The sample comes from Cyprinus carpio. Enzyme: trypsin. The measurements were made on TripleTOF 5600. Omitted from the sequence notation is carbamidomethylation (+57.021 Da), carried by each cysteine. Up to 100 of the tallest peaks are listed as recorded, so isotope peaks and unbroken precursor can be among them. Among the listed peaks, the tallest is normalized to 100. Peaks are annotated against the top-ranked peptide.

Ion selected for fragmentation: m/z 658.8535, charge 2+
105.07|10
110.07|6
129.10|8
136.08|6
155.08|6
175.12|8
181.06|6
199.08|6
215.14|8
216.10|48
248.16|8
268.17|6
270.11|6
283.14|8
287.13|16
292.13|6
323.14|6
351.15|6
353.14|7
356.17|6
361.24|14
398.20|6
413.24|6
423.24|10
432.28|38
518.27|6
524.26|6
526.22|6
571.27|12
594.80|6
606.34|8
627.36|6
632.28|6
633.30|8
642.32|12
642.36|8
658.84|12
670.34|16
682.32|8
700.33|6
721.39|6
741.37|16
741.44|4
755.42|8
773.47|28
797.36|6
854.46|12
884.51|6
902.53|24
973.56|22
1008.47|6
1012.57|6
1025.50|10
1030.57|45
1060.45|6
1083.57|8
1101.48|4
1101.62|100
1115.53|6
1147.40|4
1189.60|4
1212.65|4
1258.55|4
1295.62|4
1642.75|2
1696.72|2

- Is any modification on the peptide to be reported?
  No, none.

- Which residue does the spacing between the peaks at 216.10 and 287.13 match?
  Delta = 71.03; match: alanine (A) (residue mass 71.04).

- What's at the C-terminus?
  K = lysine.

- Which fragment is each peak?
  [(248.16, "y2"), (361.24, "y3"), (432.28, "y4"), (773.47, "y7"), (902.53, "y8"), (973.56, "y9"), (1030.57, "y10"), (1101.62, "y11"), (216.10, "b2"), (287.13, "b3"), (129.10, "y1-H2O"), (884.51, "y8-H2O"), (1012.57, "y10-H2O"), (1212.65, "y12-NH3"), (606.34, "y12-H2O++"), (270.11, "b3-NH3"), (526.22, "b6-H2O"), (215.14, "internal IT"), (413.24, "internal ELVA")]

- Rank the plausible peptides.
  SQAGAEELVAITK
Chance of being right: 99%

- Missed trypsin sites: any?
  None.

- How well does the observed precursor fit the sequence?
  That is an error of -4.5 ppm, since the calculated m/z is 658.8564.

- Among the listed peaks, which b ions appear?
  b2 and b3.

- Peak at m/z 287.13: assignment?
  The peak at m/z 287.13 is b3: the first 3 residues (SQA), charge 1+.